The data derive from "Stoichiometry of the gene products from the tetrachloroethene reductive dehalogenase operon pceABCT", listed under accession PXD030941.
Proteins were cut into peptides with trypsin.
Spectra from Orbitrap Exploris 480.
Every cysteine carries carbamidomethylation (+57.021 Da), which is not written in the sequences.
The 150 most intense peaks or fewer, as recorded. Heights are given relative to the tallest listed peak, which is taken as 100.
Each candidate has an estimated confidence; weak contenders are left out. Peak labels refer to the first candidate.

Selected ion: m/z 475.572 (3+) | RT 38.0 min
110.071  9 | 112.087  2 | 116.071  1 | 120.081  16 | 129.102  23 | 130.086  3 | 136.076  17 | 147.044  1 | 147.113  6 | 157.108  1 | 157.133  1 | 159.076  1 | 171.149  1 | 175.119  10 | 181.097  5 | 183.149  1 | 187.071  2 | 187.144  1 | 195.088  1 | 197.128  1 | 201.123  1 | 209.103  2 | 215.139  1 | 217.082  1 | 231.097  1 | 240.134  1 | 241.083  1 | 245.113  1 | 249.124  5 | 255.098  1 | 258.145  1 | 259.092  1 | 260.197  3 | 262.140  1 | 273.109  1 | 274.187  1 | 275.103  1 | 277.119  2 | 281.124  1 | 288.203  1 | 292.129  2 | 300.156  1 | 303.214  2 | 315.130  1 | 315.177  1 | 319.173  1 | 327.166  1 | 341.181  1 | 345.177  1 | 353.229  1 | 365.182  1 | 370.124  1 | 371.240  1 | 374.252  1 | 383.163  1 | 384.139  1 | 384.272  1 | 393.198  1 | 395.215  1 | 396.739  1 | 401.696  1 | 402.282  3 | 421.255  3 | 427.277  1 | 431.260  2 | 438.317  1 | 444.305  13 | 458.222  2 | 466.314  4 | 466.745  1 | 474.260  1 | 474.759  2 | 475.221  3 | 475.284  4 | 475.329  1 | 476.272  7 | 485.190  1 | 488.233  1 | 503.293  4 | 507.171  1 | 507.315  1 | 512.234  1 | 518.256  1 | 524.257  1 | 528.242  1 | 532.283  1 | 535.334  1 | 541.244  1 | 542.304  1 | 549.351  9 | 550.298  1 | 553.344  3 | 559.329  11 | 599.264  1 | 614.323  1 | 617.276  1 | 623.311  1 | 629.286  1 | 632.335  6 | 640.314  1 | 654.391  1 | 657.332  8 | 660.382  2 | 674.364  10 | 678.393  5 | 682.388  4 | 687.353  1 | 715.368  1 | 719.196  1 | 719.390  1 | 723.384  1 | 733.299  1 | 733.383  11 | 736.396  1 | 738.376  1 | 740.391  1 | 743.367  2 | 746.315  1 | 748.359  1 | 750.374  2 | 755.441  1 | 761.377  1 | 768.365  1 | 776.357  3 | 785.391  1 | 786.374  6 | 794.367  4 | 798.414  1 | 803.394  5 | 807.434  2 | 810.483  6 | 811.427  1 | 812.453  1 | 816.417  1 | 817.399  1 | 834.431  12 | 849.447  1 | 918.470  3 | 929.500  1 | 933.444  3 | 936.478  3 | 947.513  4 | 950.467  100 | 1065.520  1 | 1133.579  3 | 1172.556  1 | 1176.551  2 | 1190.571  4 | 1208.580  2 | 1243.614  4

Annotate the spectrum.
R-NH3 immonium (112.09) | Y immonium (136.08) | y1-H2O (157.11) | y1 (175.12) | b2-NH3 (275.10) | b2 (292.13) | y2 (303.21) | y3 (374.25) | y4 (503.29) | y5-H2O (614.32) | y5 (632.34) | y6-H2O (715.37) | y6 (733.38) | y7-H2O (816.42) | y7-NH3 (817.40) | y7 (834.43) | y8-H2O (929.50) | y8 (947.51) | y10 (1133.58)

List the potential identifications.
YQGELTTEEAKR, very strong

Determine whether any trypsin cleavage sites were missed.
Count: 1. Location: after K11.

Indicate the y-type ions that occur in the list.
y1, y2, y3, y4, y5, y6, y7, y8 and y10.

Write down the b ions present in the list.
b2.

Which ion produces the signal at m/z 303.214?
The peak at m/z 303.214 is the ion y2, which here means the last 2 residues (KR), charge 1+.